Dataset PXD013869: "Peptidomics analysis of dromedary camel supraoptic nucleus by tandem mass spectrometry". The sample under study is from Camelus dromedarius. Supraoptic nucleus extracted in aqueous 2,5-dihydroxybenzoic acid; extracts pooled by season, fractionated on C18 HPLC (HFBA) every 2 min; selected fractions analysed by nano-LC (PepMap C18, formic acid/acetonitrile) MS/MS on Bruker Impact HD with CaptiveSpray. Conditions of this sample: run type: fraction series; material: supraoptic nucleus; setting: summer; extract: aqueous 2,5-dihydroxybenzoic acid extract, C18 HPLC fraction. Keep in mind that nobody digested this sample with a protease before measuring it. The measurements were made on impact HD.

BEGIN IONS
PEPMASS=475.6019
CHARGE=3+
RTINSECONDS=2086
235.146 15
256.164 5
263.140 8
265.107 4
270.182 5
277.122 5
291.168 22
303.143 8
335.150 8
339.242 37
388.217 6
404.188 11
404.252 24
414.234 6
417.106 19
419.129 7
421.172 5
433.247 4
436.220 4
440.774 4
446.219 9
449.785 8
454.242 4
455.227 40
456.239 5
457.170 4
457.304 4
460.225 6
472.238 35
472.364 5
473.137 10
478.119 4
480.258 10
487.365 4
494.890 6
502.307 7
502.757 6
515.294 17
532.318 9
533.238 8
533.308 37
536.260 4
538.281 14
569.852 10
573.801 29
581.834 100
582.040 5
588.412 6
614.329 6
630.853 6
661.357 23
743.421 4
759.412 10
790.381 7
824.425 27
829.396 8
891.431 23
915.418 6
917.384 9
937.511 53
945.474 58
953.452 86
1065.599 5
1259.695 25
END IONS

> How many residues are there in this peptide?
12 amino acid residues.

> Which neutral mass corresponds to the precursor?
The expression (m/z − 1.00728) × 3 evaluates to 1423.784 Da.

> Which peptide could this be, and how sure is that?
YVPKLYEQLSGK
Reliability: 99%
Competing matches: none

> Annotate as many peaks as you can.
[(581.834, "y10²⁺"), (937.511, "y8"), (533.308, "y9²⁺"), (339.242, "int. PKL"), (824.425, "y7"), (404.252, "y4"), (661.357, "y6"), (291.168, "y3"), (515.294, "y5-NH3"), (235.146, "a2"), (759.412, "int. PKLYEQ"), (532.318, "y5"), (263.140, "b2"), (502.307, "int. PKLY"), (502.757, "b8-NH3²⁺"), (630.853, "b11-H2O²⁺"), (1065.599, "y9"), (421.172, "int. YEQ")]

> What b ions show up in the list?
b2.

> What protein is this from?
Phosphatidylethanolamine-binding protein 1 (Cadr_000028068, A0A5N4C8W3), residues 85 to 96.

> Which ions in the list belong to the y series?
y3, y4, y5, y6, y7, y8, y9 and y10.

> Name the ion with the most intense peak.
The signal at m/z 581.834 corresponds to y10²⁺, namely the last 10 residues (PKLYEQLSGK), charge 2+.